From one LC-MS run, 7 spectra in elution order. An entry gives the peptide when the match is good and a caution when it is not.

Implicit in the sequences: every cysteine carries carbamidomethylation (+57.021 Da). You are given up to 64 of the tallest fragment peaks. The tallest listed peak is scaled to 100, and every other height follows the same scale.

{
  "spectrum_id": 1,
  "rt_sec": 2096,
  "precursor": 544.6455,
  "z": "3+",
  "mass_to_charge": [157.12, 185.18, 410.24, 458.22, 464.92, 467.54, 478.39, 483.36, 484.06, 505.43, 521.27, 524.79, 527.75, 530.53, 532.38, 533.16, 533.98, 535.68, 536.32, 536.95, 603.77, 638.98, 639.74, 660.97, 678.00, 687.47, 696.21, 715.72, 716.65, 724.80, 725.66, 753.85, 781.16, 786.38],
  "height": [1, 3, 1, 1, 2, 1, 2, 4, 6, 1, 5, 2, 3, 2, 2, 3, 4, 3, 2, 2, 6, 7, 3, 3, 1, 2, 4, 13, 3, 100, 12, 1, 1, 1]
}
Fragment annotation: nothing assigned
Candidate: no reliable match

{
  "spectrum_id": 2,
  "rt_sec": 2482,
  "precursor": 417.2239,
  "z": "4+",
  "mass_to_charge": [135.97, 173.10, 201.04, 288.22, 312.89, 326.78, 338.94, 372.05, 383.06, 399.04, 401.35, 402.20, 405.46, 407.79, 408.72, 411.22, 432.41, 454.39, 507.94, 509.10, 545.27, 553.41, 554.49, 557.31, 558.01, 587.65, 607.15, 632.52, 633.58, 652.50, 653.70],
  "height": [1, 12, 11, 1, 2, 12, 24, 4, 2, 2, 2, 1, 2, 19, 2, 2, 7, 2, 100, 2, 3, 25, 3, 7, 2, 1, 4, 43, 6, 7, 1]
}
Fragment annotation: 507.94 = y8 2+, 338.94 = y8 3+, 372.05 = y9 3+ +V, 607.15 = y10 2+ +V, 454.39 = b4, 553.41 = b5 +V, 652.50 = b6 +V, 326.78 = b6 2+, 554.49 = b5 13C, 653.70 = b6 13C
Candidate: KDPIVVPDNNYVHR
Reliability: high
Could also be: none
Modified residues: none | Monoisotopic mass: 1664.8635 Da | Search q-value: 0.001

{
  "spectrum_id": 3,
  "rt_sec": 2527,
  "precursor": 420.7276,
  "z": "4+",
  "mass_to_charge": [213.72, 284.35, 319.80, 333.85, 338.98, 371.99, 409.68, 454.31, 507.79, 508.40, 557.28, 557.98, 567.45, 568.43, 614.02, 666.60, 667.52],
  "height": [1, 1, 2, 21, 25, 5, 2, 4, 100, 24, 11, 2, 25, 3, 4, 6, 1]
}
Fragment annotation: 507.79 = y8 2+, 338.98 = y8 3+, 371.99 = y9 3+ +V, 614.02 = y10 2+ +I, 409.68 = y10 3+, 454.31 = b4, 567.45 = b5 +I, 666.60 = b6 +V, 333.85 = b6 2+, 557.28 = y9 2+ or y4-NH3, 568.43 = b5 13C, 667.52 = b6 13C
Candidate: KDPIIVPDNNYVHR
Reliability: low
Could also be: none

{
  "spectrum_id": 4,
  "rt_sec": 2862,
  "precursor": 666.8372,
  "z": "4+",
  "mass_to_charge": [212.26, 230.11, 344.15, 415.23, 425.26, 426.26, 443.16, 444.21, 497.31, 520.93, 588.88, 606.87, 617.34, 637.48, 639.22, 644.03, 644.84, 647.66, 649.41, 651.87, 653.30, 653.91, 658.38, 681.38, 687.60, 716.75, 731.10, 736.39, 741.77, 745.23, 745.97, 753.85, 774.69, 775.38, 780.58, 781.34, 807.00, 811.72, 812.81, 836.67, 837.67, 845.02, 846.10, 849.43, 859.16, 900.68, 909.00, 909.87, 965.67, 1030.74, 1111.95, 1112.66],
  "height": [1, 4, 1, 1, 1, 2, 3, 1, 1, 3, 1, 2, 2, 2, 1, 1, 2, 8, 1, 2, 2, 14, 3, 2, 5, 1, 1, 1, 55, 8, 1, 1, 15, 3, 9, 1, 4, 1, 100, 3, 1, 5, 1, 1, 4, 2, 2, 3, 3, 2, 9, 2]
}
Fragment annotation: 780.58 = y14 2+, 520.93 = y14 3+, 845.02 = y15 2+ +E, 909.00 = y16 2+ +Q, 965.67 = y17 2+ +L, 1111.95 = y19 2+ +YE, 741.77 = y19 3+, 774.69 = y20 3+ +V, 812.81 = y21 3+ +N, 230.11 = b2 +TQ, 443.16 = b4 +NV, 444.21 = b4 13C
Candidate: TQNVYELQEAGAQGVCKTHYVIR
Reliability: high
Could also be: none
Modified residues: only the fixed ones | Monoisotopic mass: 2663.3126 Da | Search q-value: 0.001

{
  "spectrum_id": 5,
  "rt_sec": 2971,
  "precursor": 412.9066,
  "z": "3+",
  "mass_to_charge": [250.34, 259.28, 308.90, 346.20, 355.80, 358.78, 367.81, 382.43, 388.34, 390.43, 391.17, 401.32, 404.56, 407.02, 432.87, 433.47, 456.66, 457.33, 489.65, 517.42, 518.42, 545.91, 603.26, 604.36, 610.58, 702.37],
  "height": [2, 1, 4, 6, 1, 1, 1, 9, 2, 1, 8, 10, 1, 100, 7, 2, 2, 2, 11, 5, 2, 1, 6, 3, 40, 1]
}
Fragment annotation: 517.42 = y4, 308.90 = y5 2+ +V, 382.43 = y6 2+ +F, 432.87 = y7 2+ +T, 489.65 = y8 2+ +L, 603.26 = b5-H2O, 407.02 = prec-H2O 3+, 518.42 = y4 13C, 604.36 = b5-H2O 13C
Candidate: QMLTFVEIKK
Reliability: very high
Could also be: none
Modified residues: none | Monoisotopic mass: 1235.6948 Da | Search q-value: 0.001

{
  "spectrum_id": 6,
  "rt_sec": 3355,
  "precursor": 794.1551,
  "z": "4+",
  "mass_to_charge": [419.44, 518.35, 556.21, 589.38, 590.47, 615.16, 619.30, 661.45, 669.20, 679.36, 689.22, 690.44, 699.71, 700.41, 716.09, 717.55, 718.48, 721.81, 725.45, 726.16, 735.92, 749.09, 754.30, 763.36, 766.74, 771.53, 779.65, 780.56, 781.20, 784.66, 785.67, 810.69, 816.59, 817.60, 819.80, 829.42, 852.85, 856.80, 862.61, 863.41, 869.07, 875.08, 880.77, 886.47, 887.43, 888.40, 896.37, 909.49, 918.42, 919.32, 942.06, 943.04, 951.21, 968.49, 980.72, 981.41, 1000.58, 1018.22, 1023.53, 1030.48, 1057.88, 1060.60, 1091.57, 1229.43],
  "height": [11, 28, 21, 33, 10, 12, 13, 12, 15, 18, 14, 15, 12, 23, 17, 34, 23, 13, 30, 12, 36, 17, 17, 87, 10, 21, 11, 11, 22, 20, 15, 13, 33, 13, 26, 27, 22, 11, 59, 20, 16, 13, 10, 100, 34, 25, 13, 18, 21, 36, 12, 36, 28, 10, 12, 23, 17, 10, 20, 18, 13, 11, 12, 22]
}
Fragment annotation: 419.44 = y4, 518.35 = y5 +V, 589.38 = y6 +A, 717.55 = y7 +Q, 816.59 = y8 +V, 1000.58 = y10 +LA, 852.85 = y16 2+, 1057.88 = y20 2+, 689.22 = b5, 1060.60 = b8 +PNC, 679.36 = b11 2+ +PAE, 735.92 = b12 2+ +L, 725.45 = b18 3+, 763.36 = b19 3+ +L, 1229.43 = b21 2+ +AV, 862.61 = b22 3+ +Q, 886.47 = b23 3+ +A, 919.32 = b24 3+ +V, 943.04 = b25 3+ +A, 700.41 = y7-NH3, 590.47 = y6 13C, 817.60 = y8 13C
Candidate: YCVEHPNCPAELVKPIHELAVQAVANSK
Reliability: very high
Could also be: none
Modified residues: only the fixed ones | Monoisotopic mass: 3172.5798 Da | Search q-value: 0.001

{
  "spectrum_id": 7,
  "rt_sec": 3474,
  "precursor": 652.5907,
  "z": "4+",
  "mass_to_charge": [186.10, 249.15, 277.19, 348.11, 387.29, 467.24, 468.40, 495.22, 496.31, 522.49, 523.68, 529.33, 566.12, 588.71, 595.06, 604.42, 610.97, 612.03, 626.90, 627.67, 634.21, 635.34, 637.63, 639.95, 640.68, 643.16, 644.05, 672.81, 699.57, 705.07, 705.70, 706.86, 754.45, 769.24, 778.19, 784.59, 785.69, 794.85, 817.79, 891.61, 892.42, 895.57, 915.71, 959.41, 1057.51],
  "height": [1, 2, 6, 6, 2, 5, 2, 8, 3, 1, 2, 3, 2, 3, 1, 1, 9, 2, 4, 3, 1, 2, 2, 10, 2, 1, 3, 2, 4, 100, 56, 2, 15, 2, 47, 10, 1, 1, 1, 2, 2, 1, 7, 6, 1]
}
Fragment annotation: 915.71 = y17 2+, 959.41 = y18 2+ +S, 639.95 = y18 3+, 705.07 = y20 3+ +PV, 277.19 = b2 +FE, 348.11 = b3 +A, 495.22 = b4 +F, 249.15 = a2, 467.24 = a4, 610.97 = y17 3+ or b11-H2O 2+, 778.19 = b7 or y22 3+, 496.31 = b4 13C
Candidate: FEAFPVSPPEHIAAAHIETFAVAR
Reliability: high
Could also be: none
Modified residues: none | Monoisotopic mass: 2606.3282 Da | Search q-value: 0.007

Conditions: Organism of origin: Oncorhynchus mykiss. Sample details: material: egg; extract: 1% SDS lysate, in-gel trypsin digest. Peptides were generated by digestion with trypsin. The spectra come from LTQ Orbitrap Elite, and fragmentation was by CID. Expect fragment mass errors of up to 0.5 m/z.